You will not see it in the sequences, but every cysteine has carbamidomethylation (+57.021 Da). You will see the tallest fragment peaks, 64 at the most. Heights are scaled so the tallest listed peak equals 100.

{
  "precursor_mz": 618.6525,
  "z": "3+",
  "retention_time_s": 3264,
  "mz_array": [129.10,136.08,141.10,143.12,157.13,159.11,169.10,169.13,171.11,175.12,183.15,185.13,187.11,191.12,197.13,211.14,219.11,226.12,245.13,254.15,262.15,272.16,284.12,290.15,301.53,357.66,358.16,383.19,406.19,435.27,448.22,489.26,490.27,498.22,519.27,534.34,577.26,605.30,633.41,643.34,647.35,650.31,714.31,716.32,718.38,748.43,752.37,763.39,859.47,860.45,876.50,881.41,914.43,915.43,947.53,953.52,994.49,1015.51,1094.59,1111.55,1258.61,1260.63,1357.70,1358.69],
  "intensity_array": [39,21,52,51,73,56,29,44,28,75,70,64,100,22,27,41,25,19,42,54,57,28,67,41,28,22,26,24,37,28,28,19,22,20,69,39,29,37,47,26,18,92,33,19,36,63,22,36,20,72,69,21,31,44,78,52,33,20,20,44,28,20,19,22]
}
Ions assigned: y1+ +R = 175.12; y3+ +AC = 406.19; y4+ +L = 519.27; y5+ +M = 650.31; y6+ +L = 763.39; y7+ +P = 860.45; b2+ +IP = 211.14; b6+ = 647.35; b7+ +A = 718.38; b9+ +FE = 994.49; y11-H2O+ = 1260.63; a2+ = 183.15; int AAF = 290.15; int PVHEAA = 605.30
Proposed peptide: IPVHEAAFEPLMLACR
ID confidence: 99%
Modified residues: only the fixed ones
Molecular formula: C83H132N22O22S2
Theoretical neutral mass: 1852.9328 Da
Matched intensity: 27%
Backbone bonds with an ion: 9 of 15
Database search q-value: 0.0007
Protein's organism: Streptomyces peucetius

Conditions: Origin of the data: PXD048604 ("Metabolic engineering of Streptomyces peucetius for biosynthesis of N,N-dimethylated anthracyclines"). The specimen is from Streptomyces peucetius subsp. caesius. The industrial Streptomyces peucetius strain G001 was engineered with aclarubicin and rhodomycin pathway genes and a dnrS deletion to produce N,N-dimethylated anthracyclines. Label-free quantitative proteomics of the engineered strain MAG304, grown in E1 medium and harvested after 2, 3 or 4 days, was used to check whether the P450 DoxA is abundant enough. The proteins underwent trypsin digestion. Mass spectrometer Q Exactive HF, fragmentation HCD.